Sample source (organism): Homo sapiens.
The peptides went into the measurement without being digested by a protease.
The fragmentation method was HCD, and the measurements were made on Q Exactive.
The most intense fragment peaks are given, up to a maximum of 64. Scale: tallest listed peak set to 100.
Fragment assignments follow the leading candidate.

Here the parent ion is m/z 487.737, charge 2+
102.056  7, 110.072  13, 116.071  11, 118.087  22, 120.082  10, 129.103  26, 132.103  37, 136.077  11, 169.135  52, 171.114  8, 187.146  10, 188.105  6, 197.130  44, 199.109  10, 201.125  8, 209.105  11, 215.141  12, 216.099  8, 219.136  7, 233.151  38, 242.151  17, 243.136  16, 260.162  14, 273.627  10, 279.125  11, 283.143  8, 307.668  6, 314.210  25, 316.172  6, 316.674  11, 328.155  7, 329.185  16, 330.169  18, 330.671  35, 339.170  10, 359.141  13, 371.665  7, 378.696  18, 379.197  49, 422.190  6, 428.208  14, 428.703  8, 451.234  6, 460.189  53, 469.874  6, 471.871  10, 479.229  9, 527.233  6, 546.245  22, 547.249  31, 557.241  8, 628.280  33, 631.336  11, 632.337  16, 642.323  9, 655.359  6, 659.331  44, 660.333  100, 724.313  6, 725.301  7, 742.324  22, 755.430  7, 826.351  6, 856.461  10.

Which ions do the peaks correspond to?
460.189 [b4], 233.151 [y2], 132.103 [y1], 628.280 [b6], 742.324 [b7], 330.169 [y3-NH3], 329.185 [y3-H2O], 359.141 [PM[Oxidation]N internal], 215.141 [y2-H2O], 199.109 [b2], 479.229 [parent-NH3++], 557.241 [b5], 171.114 [a2], 283.143 [NPA internal], 725.301 [b7-NH3], 724.313 [b7-H2O], 826.351 [b8-NH3], 527.233 [PM[Oxidation]NPA internal]

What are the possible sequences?
TPM[Oxidation]NPANTI 0.99